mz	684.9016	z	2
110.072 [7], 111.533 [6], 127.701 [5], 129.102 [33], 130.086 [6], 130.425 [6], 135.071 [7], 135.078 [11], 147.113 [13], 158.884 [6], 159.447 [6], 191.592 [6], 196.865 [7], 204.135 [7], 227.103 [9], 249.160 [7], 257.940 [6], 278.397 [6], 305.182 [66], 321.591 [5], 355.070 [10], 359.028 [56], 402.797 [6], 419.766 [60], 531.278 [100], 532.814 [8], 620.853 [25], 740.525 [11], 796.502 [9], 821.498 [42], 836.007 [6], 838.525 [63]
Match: RRVVIVDPETGK (90%)
Calculated monoisotopic mass: 1367.7885 Da
Mass error: +0.1 ppm
Matched intensity: 66%
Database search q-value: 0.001
From protein: Plectin (Plec, Q9QXS1)
Protein positions: 4283-4294
Protein's organism: Mus musculus
Residues whose order the peaks leave open: R1-D7, P8-E9
Assignments: {"147.11": "y1 +K", "204.14": "y2 +G", "305.18": "y3 +T", "531.28": "y5 +PE", "838.53": "b7", "419.77": "b7^2", "532.81": "b9^2 +PE", "129.10": "y1-18", "130.09": "y1-17", "821.50": "b7-17", "227.10": "int. PE"}

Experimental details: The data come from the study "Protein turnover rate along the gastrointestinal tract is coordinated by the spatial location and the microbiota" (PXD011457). The sample originates from Mus musculus. Experimental condition: fraction: SAX fraction pH 11. enzyme=trypsin. The data were collected using HCD fragmentation.